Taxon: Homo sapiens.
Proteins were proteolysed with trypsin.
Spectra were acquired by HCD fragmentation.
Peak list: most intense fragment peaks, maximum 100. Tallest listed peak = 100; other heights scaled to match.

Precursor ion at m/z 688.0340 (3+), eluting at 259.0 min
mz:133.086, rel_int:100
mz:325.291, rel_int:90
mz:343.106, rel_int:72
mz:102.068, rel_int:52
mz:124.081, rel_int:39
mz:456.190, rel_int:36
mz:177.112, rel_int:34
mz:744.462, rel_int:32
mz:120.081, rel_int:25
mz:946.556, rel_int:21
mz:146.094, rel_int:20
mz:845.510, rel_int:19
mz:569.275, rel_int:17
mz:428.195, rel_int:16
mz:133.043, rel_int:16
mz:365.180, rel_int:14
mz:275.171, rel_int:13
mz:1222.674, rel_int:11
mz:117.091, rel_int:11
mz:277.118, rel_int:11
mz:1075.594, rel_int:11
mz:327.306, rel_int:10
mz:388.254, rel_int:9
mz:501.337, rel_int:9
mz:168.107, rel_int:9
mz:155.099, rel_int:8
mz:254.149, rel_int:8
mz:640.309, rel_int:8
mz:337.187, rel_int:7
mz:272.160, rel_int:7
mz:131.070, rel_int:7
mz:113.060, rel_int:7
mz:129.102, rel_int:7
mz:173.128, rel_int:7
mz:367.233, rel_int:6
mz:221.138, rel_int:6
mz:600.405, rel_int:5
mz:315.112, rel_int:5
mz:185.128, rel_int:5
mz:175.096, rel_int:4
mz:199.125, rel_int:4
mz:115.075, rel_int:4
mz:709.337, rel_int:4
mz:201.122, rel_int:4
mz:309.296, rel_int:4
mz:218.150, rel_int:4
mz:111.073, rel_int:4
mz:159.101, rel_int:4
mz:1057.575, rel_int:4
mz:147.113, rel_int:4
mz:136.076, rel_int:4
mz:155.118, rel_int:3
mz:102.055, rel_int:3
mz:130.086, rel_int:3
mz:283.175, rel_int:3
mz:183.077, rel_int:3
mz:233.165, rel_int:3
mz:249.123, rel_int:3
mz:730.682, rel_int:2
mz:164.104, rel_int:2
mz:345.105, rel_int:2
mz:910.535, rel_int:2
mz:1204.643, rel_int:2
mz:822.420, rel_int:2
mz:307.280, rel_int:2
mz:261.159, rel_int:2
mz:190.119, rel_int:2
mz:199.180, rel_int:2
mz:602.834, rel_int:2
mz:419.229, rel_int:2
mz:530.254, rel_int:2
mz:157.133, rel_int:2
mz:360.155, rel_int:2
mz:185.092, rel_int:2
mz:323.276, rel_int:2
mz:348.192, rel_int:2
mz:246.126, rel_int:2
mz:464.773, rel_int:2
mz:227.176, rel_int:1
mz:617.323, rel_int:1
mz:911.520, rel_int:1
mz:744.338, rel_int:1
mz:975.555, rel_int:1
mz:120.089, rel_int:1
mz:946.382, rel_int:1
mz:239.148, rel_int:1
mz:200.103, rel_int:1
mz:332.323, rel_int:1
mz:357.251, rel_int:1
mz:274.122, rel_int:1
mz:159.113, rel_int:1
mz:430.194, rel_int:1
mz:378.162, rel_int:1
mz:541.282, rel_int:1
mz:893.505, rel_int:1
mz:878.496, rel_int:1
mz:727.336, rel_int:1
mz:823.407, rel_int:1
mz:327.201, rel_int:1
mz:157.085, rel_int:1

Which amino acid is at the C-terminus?
K, lysine.

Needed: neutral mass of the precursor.
Computed: 2061.080 Da. Method: (m/z − 1.00728) × 3.

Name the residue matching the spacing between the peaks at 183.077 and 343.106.
With a residue mass of 160.031, cysteine (C) with carbamidomethylation matches the gap of 160.029.

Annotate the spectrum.
343.106 b3+ | 456.190 b4+ | 744.462 y8+ | 120.081 imm. F | 946.556 y10+ | 845.510 y9+ | 569.275 b5+ | 428.195 a4+ | 133.043 imm. C(cam) | 275.171 y3+ | 1222.674 y12+ | 1075.594 y11+ | 388.254 y4+ | 501.337 y5+ | 254.149 int LAS-H2O | 640.309 b6+ | 272.160 int LAS | 129.102 y1-H2O+ | 600.405 y6+ | 315.112 a3+ | 709.337 b7-H2O+ | 201.122 y2-NH3+ | 218.150 y2+ | 1057.575 y11-H2O+ | 147.113 y1+ | 102.055 imm. E | 130.086 y1-NH3+ | 183.077 b2+ | 1204.643 y12-H2O+ | 822.420 b8-H2O+ | 602.834 y12-H2O++ | 419.229 int ASIF | 348.192 int SIF | 464.773 y10-H2O++ | 541.282 a5+ | 727.336 b7+ | 823.407 b8-NH3+

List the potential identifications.
(-17.03)-QAC(+57.02)ILASIFETTGSVLLGAK
Est. probability: 99%

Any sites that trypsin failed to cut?
There are none.

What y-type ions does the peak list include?
y1, y2, y3, y4, y5, y6, y8, y9, y10, y11 and y12.

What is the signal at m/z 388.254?
mz=388.254; ion=y4+; description=the last 4 residues (LGAK), charge 1+